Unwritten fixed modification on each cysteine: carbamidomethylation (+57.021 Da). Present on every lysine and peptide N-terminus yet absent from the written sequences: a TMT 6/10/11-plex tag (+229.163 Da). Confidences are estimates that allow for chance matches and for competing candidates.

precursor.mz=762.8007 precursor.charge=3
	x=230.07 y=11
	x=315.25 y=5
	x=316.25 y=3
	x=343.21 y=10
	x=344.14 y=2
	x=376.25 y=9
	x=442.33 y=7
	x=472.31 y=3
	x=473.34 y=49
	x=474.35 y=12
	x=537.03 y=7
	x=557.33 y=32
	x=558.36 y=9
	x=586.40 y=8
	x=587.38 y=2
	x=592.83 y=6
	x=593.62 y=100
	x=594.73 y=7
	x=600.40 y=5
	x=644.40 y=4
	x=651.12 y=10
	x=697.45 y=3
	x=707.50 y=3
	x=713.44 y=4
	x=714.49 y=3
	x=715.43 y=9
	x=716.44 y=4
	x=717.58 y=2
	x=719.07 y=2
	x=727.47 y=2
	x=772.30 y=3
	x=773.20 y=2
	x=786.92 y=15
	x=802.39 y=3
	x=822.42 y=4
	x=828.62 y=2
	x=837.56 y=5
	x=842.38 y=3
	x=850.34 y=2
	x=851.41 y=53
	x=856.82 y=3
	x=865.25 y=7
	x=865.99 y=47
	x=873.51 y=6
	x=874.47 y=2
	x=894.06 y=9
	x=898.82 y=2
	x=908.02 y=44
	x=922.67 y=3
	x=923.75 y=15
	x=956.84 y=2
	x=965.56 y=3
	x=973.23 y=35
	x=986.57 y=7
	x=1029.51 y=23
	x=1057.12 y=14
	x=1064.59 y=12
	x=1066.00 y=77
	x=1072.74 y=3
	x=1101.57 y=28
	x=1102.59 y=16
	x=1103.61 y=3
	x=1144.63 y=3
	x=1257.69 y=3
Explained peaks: 315.25 = a1 | 343.21 = b1 | 376.25 = y1 | 442.33 = b2 | 473.34 = y2 | 474.35 = y2 isotope | 537.03 = y5^2 | 557.33 = b3 | 558.36 = b3 isotope | 586.40 = y3 | 587.38 = y3 isotope | 593.62 = y6^2 | 644.40 = b4 | 651.12 = y7^2 | 697.45 = y4-18 | 707.50 = y8^2 | 715.43 = y4 | 716.44 = y4 isotope | 727.47 = b5-18 | 786.92 = b11^2 | 802.39 = b6 | 851.41 = b12^2 | 865.99 = y12^2 | 873.51 = b7 | 874.47 = b7 isotope | 908.02 = b13^2 | 986.57 = b8 | 1072.74 = y5 | 1101.57 = b9 | 1102.59 = b9 isotope
Top hit: IVDSTGALDLKEIPK
Confidence: 0.99
Lower-ranked matches: none
Modified residues: only the fixed ones
Chemical formula: C95[13C]12H183N20[15N]3O30
Theoretical neutral mass: 2285.3815 Da
Mass error: -0.5 ppm
Explained intensity: 64%
Bond coverage: 13 of 14

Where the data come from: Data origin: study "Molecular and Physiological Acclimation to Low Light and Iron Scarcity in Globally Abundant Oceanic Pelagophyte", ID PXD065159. This sample is of Pelagomonas calceolata origin. The protease used was trypsin. Instrument: LTQ Orbitrap Velos, CID. Fragment masses are of low resolution, good to about 0.5 m/z.